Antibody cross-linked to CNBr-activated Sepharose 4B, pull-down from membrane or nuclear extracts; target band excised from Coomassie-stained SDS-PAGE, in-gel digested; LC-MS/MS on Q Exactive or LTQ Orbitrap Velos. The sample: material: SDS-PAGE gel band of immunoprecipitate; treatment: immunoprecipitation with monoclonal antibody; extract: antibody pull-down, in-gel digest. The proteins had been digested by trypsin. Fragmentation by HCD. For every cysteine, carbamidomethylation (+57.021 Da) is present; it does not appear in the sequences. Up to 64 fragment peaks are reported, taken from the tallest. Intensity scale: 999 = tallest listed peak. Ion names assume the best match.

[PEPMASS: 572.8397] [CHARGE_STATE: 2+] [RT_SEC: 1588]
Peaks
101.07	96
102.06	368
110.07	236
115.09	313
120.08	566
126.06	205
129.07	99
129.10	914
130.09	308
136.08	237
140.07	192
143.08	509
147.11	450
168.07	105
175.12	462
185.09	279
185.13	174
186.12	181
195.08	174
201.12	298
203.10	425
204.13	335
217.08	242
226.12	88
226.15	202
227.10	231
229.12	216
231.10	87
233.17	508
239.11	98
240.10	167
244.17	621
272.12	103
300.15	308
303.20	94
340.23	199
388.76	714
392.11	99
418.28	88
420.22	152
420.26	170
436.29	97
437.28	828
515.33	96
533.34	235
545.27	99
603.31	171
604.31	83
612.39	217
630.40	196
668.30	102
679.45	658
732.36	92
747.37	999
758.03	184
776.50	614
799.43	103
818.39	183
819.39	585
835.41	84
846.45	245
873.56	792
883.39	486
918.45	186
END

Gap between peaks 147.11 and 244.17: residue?
Observed 97.06, residue mass 97.05, matched to proline (P).

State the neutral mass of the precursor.
The value is 1143.665 Da, the product of (m/z − 1.00728) and 2.

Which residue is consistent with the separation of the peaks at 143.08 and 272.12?
The residue matching the gap of 129.04 is glutamate (E), residue mass 129.04.

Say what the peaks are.
147.11 is y1 +K, 244.17 is y2 +P, 679.45 is y6, 340.23 is y6++, 776.50 is y7 +P, 388.76 is y7++, 873.56 is y8 +P, 437.28 is y8++, 143.08 is b2 +AA, 272.12 is b3 +E, 129.10 is y1-H2O, 130.09 is y1-NH3, 226.15 is y2-H2O, 545.27 is b6-H2O, 115.09 is a2, 420.26 is PPPK internal, 436.29 is PPKI internal, 533.34 is PPPKI internal, 630.40 is PPPPKI internal, 102.06 is immonium E

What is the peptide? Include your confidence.
AAEPPPPKIPK
Confidence: firm, 99%

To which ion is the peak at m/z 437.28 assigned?
At m/z 437.28 the ion is y8++, which denotes the last 8 residues (PPPPKIPK), charge 2+.

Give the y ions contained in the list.
y1, y2, y6, y7 and y8.

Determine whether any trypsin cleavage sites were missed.
The number of missed sites is 1: after K8.

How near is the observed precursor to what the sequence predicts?
Theory gives m/z 572.8399; the error is then -0.3 ppm.